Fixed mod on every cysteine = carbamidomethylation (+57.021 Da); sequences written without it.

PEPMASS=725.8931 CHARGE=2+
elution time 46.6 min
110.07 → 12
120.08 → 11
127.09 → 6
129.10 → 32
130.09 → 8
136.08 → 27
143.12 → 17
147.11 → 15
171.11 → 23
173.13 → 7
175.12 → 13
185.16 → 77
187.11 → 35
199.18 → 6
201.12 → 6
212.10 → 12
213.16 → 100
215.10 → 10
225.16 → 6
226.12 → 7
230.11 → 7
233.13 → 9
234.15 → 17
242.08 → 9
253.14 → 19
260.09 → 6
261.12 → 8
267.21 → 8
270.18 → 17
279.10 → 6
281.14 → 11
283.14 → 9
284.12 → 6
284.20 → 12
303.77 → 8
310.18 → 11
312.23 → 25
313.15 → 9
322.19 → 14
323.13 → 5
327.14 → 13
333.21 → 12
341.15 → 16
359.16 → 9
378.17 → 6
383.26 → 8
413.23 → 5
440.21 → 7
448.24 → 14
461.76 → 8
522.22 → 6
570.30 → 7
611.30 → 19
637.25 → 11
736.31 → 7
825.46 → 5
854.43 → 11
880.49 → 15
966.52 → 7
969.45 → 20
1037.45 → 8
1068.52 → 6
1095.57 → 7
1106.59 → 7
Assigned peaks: y1 at 147.11 | y2 at 234.15 | y3 at 333.21 | y4 at 448.24 | y5 at 611.30 | y8 at 854.43 | y9 at 969.45 | y10 at 1068.52 | b2 at 213.16 | b3 at 312.23 | b4 at 383.26 | y1-H2O at 129.10 | y1-NH3 at 130.09 | a2 at 185.16 | internal-VA-CO at 143.12 | internal-VA at 171.11 | internal-SV at 187.11 | internal-VN(+0.98) at 215.10 | internal-N(+0.98)GS-H2O at 242.08 | internal-N(+0.98)GS at 260.09 | internal-VAV at 270.18 | internal-YD at 279.10 | internal-LVA at 284.20 | internal-VN(+0.98)GS at 359.16 | internal-VYD at 378.17 | Imm-Y at 136.08
Suggested sequence: VLVAVN(+0.98)GSVYDVSK
Posterior probability: 99%
Lower-ranked matches: none in contention
Modified residues: deamidation on N6
Chemical formula: C65H107N15O22
Calculated mass: 1449.7715 Da
Matched intensity: 61%
Cleavages seen: 10 of 13
Source protein: LD12946p (MSBP, Q9VXM4)
Position in protein: 100-113
Species: Drosophila melanogaster
Precursor neutral mass: 1449.772 Da
Order taken from the database: V1-L2, G7-V9

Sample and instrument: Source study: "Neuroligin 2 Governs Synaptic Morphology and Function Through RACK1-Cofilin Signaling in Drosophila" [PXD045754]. The sample was obtained from Drosophila melanogaster. Sample details: extract: affinity pull-down. The proteins underwent trypsin digestion. The fragmentation method was HCD, and the measurements were made on Q Exactive.